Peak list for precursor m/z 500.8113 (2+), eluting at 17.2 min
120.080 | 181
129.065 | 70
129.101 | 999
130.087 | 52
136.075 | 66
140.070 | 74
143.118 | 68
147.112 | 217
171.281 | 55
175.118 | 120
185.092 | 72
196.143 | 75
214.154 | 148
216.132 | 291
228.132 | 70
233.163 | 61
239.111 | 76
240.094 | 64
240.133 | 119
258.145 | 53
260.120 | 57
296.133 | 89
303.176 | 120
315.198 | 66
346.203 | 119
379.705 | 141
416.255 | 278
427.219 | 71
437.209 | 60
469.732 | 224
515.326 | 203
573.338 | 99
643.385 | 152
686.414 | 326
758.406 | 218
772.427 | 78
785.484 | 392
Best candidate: SKVLNIAQK, very high, 99%
Elemental formula: C44H81N13O13; Precursor mass error: +0.4 ppm; Matched intensity: 46%; Cleavages seen: 5 of 8; From protein: Probable protein disulfide-isomerase A4 (C14B9.2, P34329); Protein positions: 405-413; Protein's organism: Caenorhabditis elegans; Measured neutral mass: 999.608 Da
Peak annotations: 147.112: y1, 346.203: y3, 573.338: y5, 686.414: y6, 785.484: y7, 216.132: b2, 315.198: b3, 129.101: y1-H2O, 130.087: y1-NH3, 258.145: y2-NH3

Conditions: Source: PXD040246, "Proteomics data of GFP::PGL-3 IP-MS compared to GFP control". Sampled organism(s): Caenorhabditis elegans. Recorded for this sample: material: embryos; treatment: heat stress (26 °C); extract: GFP-Trap immunoprecipitation. Proteolysis: trypsin. Recorded with HCD fragmentation (instrument: Orbitrap Exploris 480).